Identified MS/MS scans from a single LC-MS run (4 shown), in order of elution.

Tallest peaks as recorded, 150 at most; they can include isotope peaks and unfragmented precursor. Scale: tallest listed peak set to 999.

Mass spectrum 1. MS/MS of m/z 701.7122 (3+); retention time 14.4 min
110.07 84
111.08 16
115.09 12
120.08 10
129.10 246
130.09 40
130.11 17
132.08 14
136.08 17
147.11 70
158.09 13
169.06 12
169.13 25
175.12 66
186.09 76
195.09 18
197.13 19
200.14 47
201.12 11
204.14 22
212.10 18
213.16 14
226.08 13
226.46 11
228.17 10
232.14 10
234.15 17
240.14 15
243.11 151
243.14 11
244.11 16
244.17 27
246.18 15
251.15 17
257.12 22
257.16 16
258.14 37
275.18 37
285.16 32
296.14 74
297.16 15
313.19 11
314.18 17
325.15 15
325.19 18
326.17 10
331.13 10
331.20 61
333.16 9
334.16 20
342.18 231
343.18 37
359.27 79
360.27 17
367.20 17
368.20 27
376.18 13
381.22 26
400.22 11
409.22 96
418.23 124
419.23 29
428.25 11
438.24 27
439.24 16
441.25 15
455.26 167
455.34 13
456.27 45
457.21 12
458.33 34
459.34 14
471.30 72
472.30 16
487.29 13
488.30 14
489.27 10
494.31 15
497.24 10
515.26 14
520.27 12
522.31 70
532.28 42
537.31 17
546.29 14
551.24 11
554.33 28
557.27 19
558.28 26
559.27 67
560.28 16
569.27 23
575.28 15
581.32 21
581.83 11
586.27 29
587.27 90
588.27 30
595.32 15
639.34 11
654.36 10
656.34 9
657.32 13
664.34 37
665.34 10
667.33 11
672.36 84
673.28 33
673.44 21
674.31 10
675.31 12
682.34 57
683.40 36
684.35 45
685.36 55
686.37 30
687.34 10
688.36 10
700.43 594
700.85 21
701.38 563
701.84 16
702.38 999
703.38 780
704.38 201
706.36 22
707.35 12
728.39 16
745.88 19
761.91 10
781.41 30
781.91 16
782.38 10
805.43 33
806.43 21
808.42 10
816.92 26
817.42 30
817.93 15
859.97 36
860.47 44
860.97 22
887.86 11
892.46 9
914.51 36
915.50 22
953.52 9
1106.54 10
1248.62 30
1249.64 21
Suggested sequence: ANAKPVKEDHVSVDAAPVQK
Probability correct: 0.99
Also possible: none
PTMs: none
Theoretical neutral mass: 2102.1120 Da
Error: +1.3 ppm
Bond coverage: 12 of 19
Residues the ladder does not order: A1-N2, P5-V6, K7-D9, H10-V11, S12-V13, P17-V18
Fragment assignments:
mz,ion
110.07,imm. H
111.08,imm. H iso1
129.10,y(1)-H2O
130.09,y(1)-NH3
130.11,y(1)-H2O iso1
147.11,y(1)
158.09,a(2)
169.06,b(2)-NH3
186.09,b(2)
257.12,b(3)
258.14,y(2)-NH3
275.18,y(2)
367.20,b(4)-H2O
368.20,b(4)-NH3
471.30,y(4)
472.30,y(4) iso1
595.32,b(11)++
688.36,b(13)++
728.39,y(7)
745.88,b(14)++
761.91,y(14)++
781.41,b(15)++
781.91,b(15)++ iso1
808.42,b(16)-NH3++
816.92,b(16)++
817.42,b(16)++ iso1
817.93,b(16)++ iso2
859.97,y(16)++
860.47,y(16)++ iso1
860.97,y(16)++ iso2
914.51,y(9)
953.52,b(9)
1248.62,y(12)-NH3

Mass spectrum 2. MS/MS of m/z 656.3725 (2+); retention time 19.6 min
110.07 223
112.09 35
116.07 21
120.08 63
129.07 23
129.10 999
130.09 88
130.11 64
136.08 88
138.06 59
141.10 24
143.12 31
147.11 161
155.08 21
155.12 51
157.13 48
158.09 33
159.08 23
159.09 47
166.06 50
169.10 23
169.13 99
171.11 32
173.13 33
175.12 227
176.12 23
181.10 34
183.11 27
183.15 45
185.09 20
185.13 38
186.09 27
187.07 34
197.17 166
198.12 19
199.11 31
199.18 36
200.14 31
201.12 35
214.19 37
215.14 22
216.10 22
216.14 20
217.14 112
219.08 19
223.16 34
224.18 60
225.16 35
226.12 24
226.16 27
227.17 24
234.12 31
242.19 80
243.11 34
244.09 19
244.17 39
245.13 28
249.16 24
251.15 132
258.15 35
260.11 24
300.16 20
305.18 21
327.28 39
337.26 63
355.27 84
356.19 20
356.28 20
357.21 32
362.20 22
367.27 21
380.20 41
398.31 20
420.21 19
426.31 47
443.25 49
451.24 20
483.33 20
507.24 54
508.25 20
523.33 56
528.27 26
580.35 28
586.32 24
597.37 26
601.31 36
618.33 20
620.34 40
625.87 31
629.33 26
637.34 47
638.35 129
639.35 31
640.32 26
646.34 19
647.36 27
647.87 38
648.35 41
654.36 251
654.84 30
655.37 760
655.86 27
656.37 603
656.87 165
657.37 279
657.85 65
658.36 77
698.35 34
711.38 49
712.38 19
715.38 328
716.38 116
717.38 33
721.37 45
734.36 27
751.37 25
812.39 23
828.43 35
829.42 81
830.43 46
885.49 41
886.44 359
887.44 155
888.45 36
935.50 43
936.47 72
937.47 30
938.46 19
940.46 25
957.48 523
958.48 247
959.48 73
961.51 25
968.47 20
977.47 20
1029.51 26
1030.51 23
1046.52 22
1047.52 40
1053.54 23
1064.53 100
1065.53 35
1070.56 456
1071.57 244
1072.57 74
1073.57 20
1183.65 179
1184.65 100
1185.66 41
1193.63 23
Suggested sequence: KLIAGNPSLNER
Probability correct: 0.99
Also possible: none
PTMs: none
Theoretical neutral mass: 1310.7306 Da
Error: -0.2 ppm
Bond coverage: 8 of 11
Residues the ladder does not order: S8-E11
Fragment assignments:
mz,ion
112.09,imm. R-NH3
158.09,y(1)-NH3
175.12,y(1)
176.12,y(1) iso1
214.19,a(2)
224.18,b(2)-H2O
225.16,b(2)-NH3
242.19,b(2)
243.11,internal-AGN
327.28,a(3)
337.26,b(3)-H2O
355.27,b(3)
356.19,internal-IAGN
356.28,b(3) iso1
398.31,a(4)
426.31,b(4)
483.33,b(5)
580.35,b(6)-NH3
597.37,b(6)
618.33,y(5)
647.87,parent-NH3++
656.37,parent++
656.87,parent++ iso1
698.35,y(6)-NH3
715.38,y(6)
716.38,y(6) iso1
717.38,y(6) iso2
812.39,y(7)-NH3
829.42,y(7)
886.44,y(8)
887.44,y(8) iso1
888.45,y(8) iso2
940.46,y(9)-NH3
957.48,y(9)
958.48,y(9) iso1
959.48,y(9) iso2
1053.54,y(10)-NH3
1070.56,y(10)
1071.57,y(10) iso1
1072.57,y(10) iso2
1073.57,y(10) iso3
1183.65,y(11)
1184.65,y(11) iso1
1185.66,y(11) iso2
Probable second peptide in the scan: IMQSQTLSDASK, 2+, precursor 654.83. Ions: y(1) 147.11, b(2) 245.13, y(3) 305.18, y(4) 420.21, y(5) 507.24, y(7) 721.37, y(9) 936.47

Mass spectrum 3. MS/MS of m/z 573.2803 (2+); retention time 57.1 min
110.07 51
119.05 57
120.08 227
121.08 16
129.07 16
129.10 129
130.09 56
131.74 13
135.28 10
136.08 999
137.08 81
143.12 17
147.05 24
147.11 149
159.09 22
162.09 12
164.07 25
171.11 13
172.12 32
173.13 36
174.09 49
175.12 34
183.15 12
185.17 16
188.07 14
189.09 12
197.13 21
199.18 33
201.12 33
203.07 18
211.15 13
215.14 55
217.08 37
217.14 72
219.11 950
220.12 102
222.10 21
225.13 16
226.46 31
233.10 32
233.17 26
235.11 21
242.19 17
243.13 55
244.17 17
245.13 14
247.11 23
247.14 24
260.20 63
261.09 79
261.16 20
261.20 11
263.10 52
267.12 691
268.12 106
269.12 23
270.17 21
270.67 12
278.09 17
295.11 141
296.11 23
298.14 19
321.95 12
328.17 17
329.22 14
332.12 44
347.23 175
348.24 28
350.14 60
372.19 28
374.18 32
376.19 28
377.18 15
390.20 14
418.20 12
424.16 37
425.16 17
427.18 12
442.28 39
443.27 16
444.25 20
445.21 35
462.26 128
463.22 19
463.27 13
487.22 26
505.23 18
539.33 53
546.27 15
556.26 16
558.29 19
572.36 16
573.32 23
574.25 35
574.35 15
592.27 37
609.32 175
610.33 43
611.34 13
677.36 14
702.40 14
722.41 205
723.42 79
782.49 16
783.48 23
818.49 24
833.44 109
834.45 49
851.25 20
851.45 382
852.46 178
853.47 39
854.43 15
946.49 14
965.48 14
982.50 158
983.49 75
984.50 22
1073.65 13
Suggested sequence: YMELFDSLK
Probability correct: 0.99
Also possible: none
PTMs: none
Theoretical neutral mass: 1144.5474 Da
Error: -1.2 ppm
Bond coverage: 8 of 8
Residues the ladder does not order: none
Fragment assignments:
mz,ion
120.08,imm. F
121.08,imm. F iso1
129.10,y(1)-H2O
130.09,y(1)-NH3
136.08,imm. Y
137.08,imm. Y iso1
147.11,y(1)
173.13,internal-SL-CO
201.12,internal-SL
203.07,internal-DS
215.14,internal-EL-CO
225.13,internal-EL-H2O
233.10,internal-ME-CO
233.17,internal-LF-CO
235.11,internal-FD-CO
242.19,y(2)-H2O
243.13,internal-EL
260.20,y(2)
261.09,internal-ME
261.16,internal-LF
263.10,internal-FD
267.12,a(2)
268.12,a(2) iso1
295.11,b(2)
296.11,b(2) iso1
329.22,y(3)-H2O
332.12,internal-FDS-H2O
347.23,y(3)
348.24,y(3) iso1
350.14,internal-FDS
372.19,internal-ELF-H2O
374.18,internal-MEL
376.19,internal-LFD
390.20,internal-ELF
424.16,b(3)
425.16,b(3) iso1
444.25,y(4)-H2O
462.26,y(4)
505.23,internal-ELFD
609.32,y(5)
610.33,y(5) iso1
611.34,y(5) iso2
722.41,y(6)
723.42,y(6) iso1
833.44,y(7)-H2O
834.45,y(7)-H2O iso1
851.45,y(7)
852.46,y(7) iso1
965.48,y(8)-NH3
982.50,y(8)

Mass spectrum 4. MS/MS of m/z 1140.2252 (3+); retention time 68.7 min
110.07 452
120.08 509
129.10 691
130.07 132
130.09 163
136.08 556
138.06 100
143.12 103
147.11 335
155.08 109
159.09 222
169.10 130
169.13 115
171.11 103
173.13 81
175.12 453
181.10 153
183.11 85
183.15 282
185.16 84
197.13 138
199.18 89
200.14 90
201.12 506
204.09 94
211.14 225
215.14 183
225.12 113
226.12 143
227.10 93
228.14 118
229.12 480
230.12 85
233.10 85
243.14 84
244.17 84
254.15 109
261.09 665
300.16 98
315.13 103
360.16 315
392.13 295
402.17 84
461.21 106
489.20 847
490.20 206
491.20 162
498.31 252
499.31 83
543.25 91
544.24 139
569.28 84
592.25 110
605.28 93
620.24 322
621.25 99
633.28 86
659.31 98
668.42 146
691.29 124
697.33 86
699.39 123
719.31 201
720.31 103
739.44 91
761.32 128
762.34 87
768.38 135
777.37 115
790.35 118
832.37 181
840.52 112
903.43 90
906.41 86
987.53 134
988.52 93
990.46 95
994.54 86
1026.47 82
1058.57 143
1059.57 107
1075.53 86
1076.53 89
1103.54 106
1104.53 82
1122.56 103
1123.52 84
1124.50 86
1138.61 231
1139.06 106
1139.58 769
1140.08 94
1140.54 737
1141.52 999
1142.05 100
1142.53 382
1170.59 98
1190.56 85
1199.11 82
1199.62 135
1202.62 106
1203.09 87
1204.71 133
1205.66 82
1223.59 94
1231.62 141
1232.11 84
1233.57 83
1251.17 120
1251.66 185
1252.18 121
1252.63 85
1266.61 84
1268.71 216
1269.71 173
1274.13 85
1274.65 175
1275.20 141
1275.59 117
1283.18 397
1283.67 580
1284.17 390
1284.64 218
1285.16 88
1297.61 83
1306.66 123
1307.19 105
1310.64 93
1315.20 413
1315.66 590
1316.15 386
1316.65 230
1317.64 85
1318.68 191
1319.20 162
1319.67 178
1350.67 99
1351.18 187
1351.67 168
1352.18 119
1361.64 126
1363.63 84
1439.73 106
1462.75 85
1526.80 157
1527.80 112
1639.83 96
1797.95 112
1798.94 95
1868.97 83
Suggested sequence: DIMEMVAPAGPM(ox)YQAGTLSGNPLAM(ox)TAGIHTLK
Probability correct: 0.99
Also possible: none
PTMs: oxidation on M12 and oxidation on M25
Theoretical neutral mass: 3417.6441 Da
Error: +2.8 ppm
Bond coverage: 16 of 32
Residues the ladder does not order: D1-I2, P8-G10, P11-A15, G16-L18, S19-N21, P22-L23, M25-T26, G28-I29, H30-L32
Fragment assignments:
mz,ion
110.07,imm. H
129.10,y(1)-H2O
130.09,y(1)-NH3
136.08,imm. Y
147.11,y(1)
201.12,a(2)
226.12,internal-PAG
229.12,b(2)
360.16,b(3)
392.13,internal-MEM
461.21,a(4)
489.20,b(4)
490.20,b(4) iso1
498.31,y(4)
499.31,y(4) iso1
592.25,a(5)
620.24,b(5)
621.25,b(5) iso1
668.42,y(6)
719.31,b(6)
720.31,b(6) iso1
739.44,y(7)
790.35,b(7)
987.53,y(9)
1058.57,y(10)
1059.57,y(10) iso1
1202.62,y(23)++
1204.71,y(12)-CH4SO
1268.71,y(12)
1269.71,y(12) iso1
1306.66,y(26)-NH3++
1318.68,y(27)-CH4SO++
1350.67,y(27)++
1351.18,y(27)++ iso1
1351.67,y(27)++ iso2
1352.18,y(27)++ iso3
1526.80,y(15)
1527.80,y(15) iso1
1797.95,y(18)
1798.94,y(18) iso1

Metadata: The peptides come from proteins digested with trypsin. Precursors were fragmented using HCD.